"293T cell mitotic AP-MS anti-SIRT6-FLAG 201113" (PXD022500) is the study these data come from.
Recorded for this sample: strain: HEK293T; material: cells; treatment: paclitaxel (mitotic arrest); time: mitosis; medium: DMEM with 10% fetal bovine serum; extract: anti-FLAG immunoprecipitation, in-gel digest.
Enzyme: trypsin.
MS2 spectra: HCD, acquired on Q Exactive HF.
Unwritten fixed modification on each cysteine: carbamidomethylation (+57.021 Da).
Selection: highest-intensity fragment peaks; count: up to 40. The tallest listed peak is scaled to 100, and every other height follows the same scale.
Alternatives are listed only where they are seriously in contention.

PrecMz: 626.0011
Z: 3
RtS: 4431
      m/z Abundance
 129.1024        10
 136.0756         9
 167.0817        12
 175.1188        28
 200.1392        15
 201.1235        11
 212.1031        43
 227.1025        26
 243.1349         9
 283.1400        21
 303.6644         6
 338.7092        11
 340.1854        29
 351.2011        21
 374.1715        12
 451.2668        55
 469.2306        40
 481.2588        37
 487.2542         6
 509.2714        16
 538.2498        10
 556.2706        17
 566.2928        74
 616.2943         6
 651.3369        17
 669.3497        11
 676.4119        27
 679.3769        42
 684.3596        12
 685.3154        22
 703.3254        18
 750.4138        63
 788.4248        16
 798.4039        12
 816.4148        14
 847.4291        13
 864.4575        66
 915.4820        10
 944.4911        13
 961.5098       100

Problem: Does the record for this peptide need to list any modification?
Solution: None.

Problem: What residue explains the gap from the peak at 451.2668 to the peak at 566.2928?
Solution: The step is 115.0260; aspartate (D) has residue mass 115.0269 and matches it.

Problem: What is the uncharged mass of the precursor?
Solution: 1874.981 Da, found by subtracting 1.00728 from the m/z and multiplying the difference by 3.

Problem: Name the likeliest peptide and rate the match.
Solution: FPELESLVPNALDYIR
Estimated confidence: 0.99

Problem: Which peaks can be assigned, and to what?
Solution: 961.51 -> y8 | 566.29 -> y4 | 864.46 -> y7 | 750.41 -> y6 | 451.27 -> y3 | 212.10 -> internal PN | 679.38 -> y5 | 469.23 -> internal PELE | 481.26 -> y8²⁺ | 340.19 -> internal PEL | 175.12 -> y1 | 227.10 -> internal PE | 685.32 -> b6-H2O | 283.14 -> internal PNA | 703.33 -> b6 | 816.41 -> b7 | 847.43 -> y7-NH3 | 944.49 -> y8-NH3 | 374.17 -> b3 | 798.40 -> b7-H2O | 201.12 -> internal SL | 669.35 -> internal PELESL | 915.48 -> b8 | 243.13 -> internal EL | 136.08 -> immonium Y | 487.25 -> b4 | 616.29 -> b5

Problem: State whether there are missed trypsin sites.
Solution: Count: 0.

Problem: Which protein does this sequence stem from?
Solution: U4/U6 small nuclear ribonucleoprotein Prp31 (PRPF31, Q8WWY3), residues 122 to 137.

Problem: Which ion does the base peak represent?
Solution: m/z 961.5098: y8, the last 8 residues (PNALDYIR), charge 1+.